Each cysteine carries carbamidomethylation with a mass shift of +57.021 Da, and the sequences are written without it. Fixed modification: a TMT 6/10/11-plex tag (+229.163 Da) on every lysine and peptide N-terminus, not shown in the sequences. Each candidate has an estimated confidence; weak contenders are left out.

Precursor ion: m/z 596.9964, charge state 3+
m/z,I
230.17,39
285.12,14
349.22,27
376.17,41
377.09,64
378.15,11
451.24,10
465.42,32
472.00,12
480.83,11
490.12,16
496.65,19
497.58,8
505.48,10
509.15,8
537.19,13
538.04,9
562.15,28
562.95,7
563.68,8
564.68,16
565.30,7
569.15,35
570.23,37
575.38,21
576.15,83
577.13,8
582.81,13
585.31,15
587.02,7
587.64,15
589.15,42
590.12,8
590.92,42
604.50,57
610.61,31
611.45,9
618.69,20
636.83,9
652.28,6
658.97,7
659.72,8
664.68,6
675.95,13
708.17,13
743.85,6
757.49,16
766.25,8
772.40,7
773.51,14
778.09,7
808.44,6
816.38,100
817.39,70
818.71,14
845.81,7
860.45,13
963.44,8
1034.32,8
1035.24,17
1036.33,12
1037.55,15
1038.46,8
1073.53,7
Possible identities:
1. MRPSVESGFPPVTR [fair]
Measured neutral mass: 1787.967 Da
Ions assigned: 569.15 y5+ | 773.51 y7+ | 860.45 y8+ | 636.83 y12++ | 465.42 b6++ | 509.15 b7++ | 1073.53 b8+ | 537.19 b8++ | 610.61 b9++ | 659.72 b10++ | 708.17 b11++ | 757.49 b12++ | 772.40 a5+ | 590.92 precursor-H2O+++

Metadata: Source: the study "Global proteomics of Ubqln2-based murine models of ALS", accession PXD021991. The study covers Homo sapiens and Mus musculus. Conditions of this sample: material: hippocampus; tmt channels: Ubqln2 knockout and wild type littermates mixed; method: TMT10-plex SPS-MS3, Orbitrap Fusion; fraction: 8. The digestion used trypsin. Fragmentation: CID. Fragment m/z values are accurate only to about 0.5.